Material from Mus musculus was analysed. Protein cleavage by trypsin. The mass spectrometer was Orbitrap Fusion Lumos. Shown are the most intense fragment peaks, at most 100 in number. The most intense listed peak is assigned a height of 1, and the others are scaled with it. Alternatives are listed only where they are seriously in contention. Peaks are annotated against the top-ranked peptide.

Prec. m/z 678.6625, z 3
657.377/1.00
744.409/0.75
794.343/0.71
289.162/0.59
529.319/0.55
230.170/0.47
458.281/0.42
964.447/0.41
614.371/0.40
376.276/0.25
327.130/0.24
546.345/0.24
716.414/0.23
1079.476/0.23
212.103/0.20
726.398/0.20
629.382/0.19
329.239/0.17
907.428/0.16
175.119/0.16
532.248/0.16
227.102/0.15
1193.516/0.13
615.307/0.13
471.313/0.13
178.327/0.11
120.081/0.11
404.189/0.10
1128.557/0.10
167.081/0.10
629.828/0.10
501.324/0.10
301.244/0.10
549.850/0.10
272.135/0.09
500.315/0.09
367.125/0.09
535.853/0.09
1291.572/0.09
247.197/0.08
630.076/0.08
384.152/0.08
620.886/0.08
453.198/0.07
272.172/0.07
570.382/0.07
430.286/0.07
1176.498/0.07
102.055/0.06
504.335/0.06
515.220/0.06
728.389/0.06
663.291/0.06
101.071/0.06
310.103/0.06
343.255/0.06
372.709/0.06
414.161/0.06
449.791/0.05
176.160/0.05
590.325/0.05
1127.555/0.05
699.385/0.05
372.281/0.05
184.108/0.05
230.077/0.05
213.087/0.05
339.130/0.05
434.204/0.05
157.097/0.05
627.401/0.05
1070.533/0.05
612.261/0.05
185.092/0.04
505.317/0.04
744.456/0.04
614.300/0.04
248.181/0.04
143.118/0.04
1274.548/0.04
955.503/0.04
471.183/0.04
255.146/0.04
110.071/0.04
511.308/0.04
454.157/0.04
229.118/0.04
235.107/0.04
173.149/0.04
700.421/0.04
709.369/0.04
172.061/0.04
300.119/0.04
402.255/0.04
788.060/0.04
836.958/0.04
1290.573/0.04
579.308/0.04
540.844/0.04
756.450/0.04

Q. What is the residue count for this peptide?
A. 16 residues long.

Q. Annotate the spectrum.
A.
175.119  y_1+ +R
289.162  y_2+ +N
404.189  y_3+ +D
532.248  y_4+ +Q
794.343  y_6+ +DF
907.428  y_7+ +L
964.447  y_8+ +G
1079.476  y_9+ +D
1193.516  y_10+ +N
1290.573  y_11+ +P
329.239  b_1+ +(tmt)-V
458.281  b_2+ +Q(deam)
529.319  b_3+ +A
657.377  b_4+ +Q
744.409  b_5+ +S
955.503  b_7+ +PN
1070.533  b_8+ +D
1127.555  b_9+ +G
272.135  y_2-NH3+
515.220  y_4-NH3+
1176.498  y_10-NH3+
511.308  b_3-H2O+
726.398  b_5-H2O+
301.244  a_1+
430.286  a_2+
501.324  a_3+
629.382  a_4+
716.414  a_5+
157.097  internal SP-CO
167.081  internal SP-H2O
184.108  internal PN-CO
185.092  internal SP
212.103  internal PN
229.118  internal LD
230.077  internal ND
327.130  internal PND
384.152  internal PNDG
414.161  internal SPND
612.261  internal PNDGLD
101.071  imm. Q
120.081  imm. F
230.170  intact tag

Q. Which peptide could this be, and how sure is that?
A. (tmt)-VQ(deam)AQSPNDGLDFQDNR
Probability correct: 99%
Other contenders: n/a